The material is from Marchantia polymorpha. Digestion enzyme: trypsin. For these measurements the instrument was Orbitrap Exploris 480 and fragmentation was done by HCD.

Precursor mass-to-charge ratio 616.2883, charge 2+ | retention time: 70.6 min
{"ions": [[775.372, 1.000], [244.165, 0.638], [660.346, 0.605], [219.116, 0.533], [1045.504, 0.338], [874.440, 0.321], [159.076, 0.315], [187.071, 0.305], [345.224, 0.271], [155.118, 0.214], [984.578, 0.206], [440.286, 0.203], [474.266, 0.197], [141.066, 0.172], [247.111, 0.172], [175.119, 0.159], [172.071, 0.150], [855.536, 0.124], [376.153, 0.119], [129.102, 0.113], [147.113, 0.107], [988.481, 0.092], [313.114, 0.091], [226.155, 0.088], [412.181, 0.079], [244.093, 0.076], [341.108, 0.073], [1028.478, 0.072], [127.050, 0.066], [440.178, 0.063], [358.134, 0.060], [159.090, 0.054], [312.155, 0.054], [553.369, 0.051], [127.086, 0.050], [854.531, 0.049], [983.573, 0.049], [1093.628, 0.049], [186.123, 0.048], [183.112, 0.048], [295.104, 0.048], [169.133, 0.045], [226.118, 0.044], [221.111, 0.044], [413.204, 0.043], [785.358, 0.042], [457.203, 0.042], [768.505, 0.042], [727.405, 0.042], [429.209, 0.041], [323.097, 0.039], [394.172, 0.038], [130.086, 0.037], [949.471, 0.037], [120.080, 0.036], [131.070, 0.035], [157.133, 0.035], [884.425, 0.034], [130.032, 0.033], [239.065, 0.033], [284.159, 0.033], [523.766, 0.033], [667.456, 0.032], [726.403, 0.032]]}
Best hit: GEGNVDWEGLR [firm, 99%]
Error: -0.7 ppm
Backbone bonds with an ion: 8 of 10
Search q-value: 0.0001
Measured neutral mass: 1230.562 Da
Order taken from the database: G1-E2, G9-L10
Fragment assignments: 159.076 = a2 | 159.090 = W immonium | 172.071 = internal GN | 175.119 = y1 | 187.071 = b2 | 244.093 = b3 | 341.108 = b4-NH3 | 345.224 = y3 | 358.134 = b4 | 429.209 = y7-NH3++ | 440.178 = b5-NH3 | 457.203 = b5 | 474.266 = y4 | 660.346 = y5 | 775.372 = y6 | 874.440 = y7 | 988.481 = y8 | 1028.478 = y9-NH3 | 1045.504 = y9
Further peaks fit a co-eluting peptide: M[Oxidation]VESTLLPVPK (2+, m/z 615.34): 147.113 = y1 | 244.165 = y2 | 247.111 = b2 | 376.153 = b3 | 440.286 = y4 | 553.369 = y5 | 854.531 = y8 | 983.573 = y9